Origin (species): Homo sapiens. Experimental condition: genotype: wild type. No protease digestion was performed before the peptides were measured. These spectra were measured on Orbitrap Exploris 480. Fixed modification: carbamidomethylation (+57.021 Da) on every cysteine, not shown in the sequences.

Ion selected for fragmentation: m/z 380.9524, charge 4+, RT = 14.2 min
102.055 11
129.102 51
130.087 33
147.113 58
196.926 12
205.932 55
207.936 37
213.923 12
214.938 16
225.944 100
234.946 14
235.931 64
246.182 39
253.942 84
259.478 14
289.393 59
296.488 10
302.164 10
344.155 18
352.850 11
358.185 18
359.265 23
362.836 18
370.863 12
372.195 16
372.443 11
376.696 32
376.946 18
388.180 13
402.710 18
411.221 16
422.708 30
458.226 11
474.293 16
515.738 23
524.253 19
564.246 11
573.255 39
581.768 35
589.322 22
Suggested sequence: [-17.0265]-QHRAKEAQDDLVK (confidence 0.99)
PTMs: cyclisation to pyroglutamate on the N-terminus; Formula: C64H105N21O22; Mass error: +4.1 ppm; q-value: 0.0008; Protein match: Ezrin (EZR, P15311); Location: 446-458; Neutral mass: 1519.780 Da
Matched peaks:
Imm-E: 102.055
y(1)-18: 129.102
y(1)-17: 130.087
y(1): 147.113
y(2): 246.182
b(6)-18^2+: 358.185
y(3): 359.265
prec-17^4+: 376.696
prec-17^4+ M+1: 376.946
b(10)^3+: 388.180
b(7)^2+: 402.710
b(4)-18: 458.226
y(4): 474.293
b(9)-17^2+: 515.738
b(9)^2+: 524.253
b(10)-17^2+: 573.255
b(10)^2+: 581.768
y(5): 589.322